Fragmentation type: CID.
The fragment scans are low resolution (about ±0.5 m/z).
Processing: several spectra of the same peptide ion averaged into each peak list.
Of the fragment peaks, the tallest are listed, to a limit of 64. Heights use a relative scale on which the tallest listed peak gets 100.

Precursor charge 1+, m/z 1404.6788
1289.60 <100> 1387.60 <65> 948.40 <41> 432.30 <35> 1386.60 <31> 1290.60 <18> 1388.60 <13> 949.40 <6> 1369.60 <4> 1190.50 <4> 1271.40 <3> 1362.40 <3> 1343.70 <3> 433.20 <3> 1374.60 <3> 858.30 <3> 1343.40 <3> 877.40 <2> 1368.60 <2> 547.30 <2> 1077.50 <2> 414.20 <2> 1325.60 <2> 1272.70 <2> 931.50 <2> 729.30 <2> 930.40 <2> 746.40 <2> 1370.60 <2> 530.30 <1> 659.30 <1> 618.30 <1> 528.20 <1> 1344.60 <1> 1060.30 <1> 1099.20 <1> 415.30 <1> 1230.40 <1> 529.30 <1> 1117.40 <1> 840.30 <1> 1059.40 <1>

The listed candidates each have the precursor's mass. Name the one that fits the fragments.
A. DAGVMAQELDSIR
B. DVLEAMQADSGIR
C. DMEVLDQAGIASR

DVLEAMQADSGIR, listed as B. b and y ion matches: 4 for A, 15 for B and 3 for C.

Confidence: firm, 99%
Peak assignments: 1289.60 y12, 1387.60 precursor-NH3, 948.40 y9, 432.30 y4, 1386.60 precursor-H2O, 1290.60 y12 M+1, 949.40 y9 M+1, 1190.50 y11, 433.20 y4 M+1, 877.40 y8, 547.30 y5, 1077.50 y10